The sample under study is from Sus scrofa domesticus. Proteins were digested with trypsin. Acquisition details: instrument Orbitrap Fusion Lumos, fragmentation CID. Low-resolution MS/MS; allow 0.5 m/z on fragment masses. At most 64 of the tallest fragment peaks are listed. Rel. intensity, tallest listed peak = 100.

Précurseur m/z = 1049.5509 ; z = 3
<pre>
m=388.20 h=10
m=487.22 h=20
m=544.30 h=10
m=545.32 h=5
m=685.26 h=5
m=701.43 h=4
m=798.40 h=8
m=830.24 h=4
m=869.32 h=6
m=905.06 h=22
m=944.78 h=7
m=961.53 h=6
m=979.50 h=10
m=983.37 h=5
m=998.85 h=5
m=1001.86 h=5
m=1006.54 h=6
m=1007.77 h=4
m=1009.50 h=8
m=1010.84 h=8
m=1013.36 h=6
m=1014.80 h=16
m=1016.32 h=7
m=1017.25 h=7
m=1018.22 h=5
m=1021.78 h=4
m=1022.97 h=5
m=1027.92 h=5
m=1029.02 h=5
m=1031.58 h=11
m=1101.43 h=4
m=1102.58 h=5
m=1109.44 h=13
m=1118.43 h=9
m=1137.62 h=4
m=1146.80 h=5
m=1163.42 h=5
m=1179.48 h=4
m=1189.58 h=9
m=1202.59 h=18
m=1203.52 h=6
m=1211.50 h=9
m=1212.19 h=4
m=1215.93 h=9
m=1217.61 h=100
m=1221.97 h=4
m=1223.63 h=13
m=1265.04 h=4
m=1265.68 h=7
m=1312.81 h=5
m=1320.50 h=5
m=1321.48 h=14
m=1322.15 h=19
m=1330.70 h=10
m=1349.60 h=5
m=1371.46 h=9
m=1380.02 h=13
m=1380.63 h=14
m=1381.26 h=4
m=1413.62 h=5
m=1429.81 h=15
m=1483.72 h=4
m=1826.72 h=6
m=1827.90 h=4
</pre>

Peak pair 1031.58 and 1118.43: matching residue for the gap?
The spacing of 86.85 matches serine (S), whose residue mass is 87.03.

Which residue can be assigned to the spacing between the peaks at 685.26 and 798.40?
The observed gap, 113.14, agrees with the residue mass of leucine or isoleucine (L/I), 113.08.

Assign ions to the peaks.
y3 +VNR: 388.20
y4 +V: 487.22
y6 +TL: 701.43
y9 +SNE: 1031.58
y10 +S: 1118.43
y11 +A: 1189.58
y12 +M: 1320.50
b5: 685.26
b6 +I: 798.40
b10: 1202.59
b13 +PIA: 1483.72
b17++: 979.50
b22++: 1223.63
b24++ +TL: 1330.70
b25++ +V: 1380.63
b26++ +V: 1429.81
b16-H2O++: 905.06
b25-H2O++: 1371.46
b24-H2O++ or b24-NH3++: 1322.15
b10 isotope: 1203.52

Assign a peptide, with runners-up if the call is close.
[+229.1629]-IDGAVISESTPIAETIMASSNETLVVNR
Assignment confidence: 99%
Alternatives: none found